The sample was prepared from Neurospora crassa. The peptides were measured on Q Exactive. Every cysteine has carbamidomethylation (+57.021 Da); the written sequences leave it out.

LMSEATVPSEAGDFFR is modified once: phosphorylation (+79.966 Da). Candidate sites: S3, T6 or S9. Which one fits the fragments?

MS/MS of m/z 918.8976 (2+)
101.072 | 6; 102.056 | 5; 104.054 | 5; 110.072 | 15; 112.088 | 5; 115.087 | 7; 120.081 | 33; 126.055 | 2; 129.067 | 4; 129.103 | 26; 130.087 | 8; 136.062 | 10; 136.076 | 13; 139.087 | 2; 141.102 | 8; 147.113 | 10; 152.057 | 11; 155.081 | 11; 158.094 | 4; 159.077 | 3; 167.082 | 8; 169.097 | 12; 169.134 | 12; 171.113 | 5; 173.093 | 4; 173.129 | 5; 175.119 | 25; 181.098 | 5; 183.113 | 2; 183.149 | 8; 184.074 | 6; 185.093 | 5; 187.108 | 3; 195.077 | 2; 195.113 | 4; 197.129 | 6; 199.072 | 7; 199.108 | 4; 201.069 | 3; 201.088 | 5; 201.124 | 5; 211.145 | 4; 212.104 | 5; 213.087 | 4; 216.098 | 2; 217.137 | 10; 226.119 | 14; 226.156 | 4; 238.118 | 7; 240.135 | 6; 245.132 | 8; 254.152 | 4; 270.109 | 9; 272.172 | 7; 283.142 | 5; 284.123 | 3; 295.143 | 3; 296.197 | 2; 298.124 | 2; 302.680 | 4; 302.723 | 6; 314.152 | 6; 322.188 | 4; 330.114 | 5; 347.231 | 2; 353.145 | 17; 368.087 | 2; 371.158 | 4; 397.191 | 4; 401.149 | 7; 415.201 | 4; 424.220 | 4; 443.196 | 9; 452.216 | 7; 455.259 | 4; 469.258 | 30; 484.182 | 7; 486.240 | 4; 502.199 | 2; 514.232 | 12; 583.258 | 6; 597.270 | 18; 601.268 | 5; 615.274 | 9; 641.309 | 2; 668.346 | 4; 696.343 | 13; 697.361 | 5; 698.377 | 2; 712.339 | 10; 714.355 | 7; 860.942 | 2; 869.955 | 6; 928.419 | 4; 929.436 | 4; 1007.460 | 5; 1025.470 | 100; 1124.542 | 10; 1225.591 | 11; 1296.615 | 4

Localized to S3: LMS(ph)EATVPSEAGDFFR. Fits S3, not T6: y11 at 1225.591 and y12 at 1296.615. y9 at 1025.470, y10 at 1124.542 and y11 at 1225.591: consistent with S3, not with S9.

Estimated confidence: very strong, 99%
Labelled peaks: 175.119 -> y1, 322.188 -> y2, 469.258 -> y3, 641.309 -> y5, 712.339 -> y6, 928.419 -> y8, 1025.470 -> y9, 1124.542 -> y10, 1225.591 -> y11, 1296.615 -> y12, 245.132 -> b2, 158.094 -> y1-NH3, 1007.460 -> y9-H2O, 314.152 -> b3-H3PO4, 443.196 -> b4-H3PO4, 514.232 -> b5-H3PO4, 615.274 -> b6-H3PO4, 714.355 -> b7-H3PO4, 217.137 -> a2, 368.087 -> int(S(ph)EA), 102.056 -> Imm-E, 104.054 -> Imm-M, 112.088 -> Imm-R-NH3, 120.081 -> Imm-F, 929.436 -> y8 13C